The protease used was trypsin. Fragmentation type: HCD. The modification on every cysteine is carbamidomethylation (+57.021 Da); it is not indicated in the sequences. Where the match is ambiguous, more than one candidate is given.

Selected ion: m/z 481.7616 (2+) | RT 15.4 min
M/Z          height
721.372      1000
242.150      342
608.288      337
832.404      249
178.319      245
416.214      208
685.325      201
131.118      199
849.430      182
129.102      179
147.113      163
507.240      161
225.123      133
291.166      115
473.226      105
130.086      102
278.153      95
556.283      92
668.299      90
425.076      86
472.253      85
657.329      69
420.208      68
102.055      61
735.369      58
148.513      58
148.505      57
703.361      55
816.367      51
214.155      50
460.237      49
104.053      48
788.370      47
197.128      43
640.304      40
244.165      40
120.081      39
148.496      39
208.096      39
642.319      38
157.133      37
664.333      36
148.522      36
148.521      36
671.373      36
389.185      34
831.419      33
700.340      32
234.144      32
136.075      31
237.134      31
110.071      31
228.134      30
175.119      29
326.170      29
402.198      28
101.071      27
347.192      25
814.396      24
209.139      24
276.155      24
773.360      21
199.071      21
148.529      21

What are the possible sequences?
IQLTSEGSK (confidence 99%)

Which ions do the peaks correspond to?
[(147.11, "y1"), (234.14, "y2"), (291.17, "y3"), (420.21, "y4"), (507.24, "y5"), (608.29, "y6"), (721.37, "y7"), (849.43, "y8"), (242.15, "b2"), (129.10, "y1-H2O"), (130.09, "y1-NH3"), (402.20, "y4-H2O"), (703.36, "y7-H2O"), (831.42, "y8-H2O"), (832.40, "y8-NH3"), (416.21, "y8-H2O^2"), (225.12, "b2-NH3"), (214.16, "a2"), (101.07, "immonium Q"), (102.06, "immonium E")]